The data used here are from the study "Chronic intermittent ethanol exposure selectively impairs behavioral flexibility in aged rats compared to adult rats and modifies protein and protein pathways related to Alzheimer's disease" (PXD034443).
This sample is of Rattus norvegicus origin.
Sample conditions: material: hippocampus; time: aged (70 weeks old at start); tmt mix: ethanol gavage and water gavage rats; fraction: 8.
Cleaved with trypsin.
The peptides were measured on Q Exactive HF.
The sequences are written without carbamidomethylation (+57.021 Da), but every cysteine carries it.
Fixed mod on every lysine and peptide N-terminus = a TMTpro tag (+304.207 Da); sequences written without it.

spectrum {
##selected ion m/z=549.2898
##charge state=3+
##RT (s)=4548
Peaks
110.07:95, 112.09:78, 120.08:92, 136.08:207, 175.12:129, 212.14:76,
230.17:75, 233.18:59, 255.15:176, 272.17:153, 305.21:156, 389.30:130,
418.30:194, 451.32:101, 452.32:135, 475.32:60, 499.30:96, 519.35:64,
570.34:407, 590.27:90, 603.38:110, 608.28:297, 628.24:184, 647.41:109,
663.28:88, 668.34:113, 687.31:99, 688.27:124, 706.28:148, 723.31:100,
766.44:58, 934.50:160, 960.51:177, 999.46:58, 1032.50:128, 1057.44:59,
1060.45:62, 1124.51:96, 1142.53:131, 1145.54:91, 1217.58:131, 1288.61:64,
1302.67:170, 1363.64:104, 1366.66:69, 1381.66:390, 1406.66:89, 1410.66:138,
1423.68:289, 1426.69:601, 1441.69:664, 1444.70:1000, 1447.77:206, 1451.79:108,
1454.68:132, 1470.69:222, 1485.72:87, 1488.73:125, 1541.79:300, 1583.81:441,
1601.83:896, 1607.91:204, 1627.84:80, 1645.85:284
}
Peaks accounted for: 570.34 = y6, 1645.85 = prec, 136.08 = Imm-Y, 418.30 = b1, 255.15 = y2-NH3, 305.21 = whole tag, 272.17 = y2, 706.28 = y7-NH3, 175.12 = y1, 647.41 = b3, 723.31 = y7, 499.30 = y5, 112.09 = Imm-R-NH3, 519.35 = b2, 999.46 = y9
Leading candidate: ITQYLDAGGIPR plus a calcium ion in place of two protons (+37.947 Da), site not determined
Confidence: 90%
From protein: Calcium/calmodulin-dependent protein kinase type II subunit alpha (Camk2a, P11275)
Position in protein: 434-445
Species: Rattus norvegicus
Neutral mass: 1644.848 Da